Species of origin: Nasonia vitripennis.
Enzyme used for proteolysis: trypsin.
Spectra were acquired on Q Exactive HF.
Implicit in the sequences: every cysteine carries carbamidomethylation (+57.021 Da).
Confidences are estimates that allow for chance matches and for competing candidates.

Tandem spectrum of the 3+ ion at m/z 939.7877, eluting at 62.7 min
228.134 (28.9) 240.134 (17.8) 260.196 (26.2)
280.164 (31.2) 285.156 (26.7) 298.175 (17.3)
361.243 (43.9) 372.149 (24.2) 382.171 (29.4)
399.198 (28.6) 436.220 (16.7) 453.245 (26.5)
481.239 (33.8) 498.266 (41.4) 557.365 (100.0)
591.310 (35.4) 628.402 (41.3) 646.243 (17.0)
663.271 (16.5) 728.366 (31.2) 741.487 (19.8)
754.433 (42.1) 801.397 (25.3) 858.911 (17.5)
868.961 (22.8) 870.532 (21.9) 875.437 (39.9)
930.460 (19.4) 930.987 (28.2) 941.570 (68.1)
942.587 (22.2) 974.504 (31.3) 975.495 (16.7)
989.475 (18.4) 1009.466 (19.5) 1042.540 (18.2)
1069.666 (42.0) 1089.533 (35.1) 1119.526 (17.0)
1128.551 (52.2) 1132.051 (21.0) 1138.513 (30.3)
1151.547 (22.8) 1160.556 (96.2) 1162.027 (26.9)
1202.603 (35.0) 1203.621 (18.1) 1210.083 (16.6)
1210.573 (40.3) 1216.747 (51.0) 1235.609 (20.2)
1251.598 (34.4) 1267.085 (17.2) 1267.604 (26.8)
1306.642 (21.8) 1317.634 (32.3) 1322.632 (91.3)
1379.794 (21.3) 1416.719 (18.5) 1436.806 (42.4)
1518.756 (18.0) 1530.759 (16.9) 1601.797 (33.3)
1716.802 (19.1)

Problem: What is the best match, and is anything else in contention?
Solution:
#1 GNLNVGGTQM[+15.9949]LDANVDIDVFHSKNDK, probability 0.99

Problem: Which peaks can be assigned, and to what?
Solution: y5 591.31 | y6 728.37 | y7 875.44 | y8 974.50 | y9 1089.53 | y10 1202.60 | y11 1317.63 | y12 1416.72 | y13 1530.76 | y14 1601.80 | y14²⁺ 801.40 | y15 1716.80 | y15²⁺ 858.91 | y20²⁺ 1132.05 | y21²⁺ 1160.56 | y22²⁺ 1210.08 | y23²⁺ 1267.09 | b3 285.16 | b4 399.20 | b5 498.27 | y21-CH4SO²⁺ 1128.55 | y21-H2O²⁺ 1151.55 | b4-NH3 382.17 | b5-NH3 481.24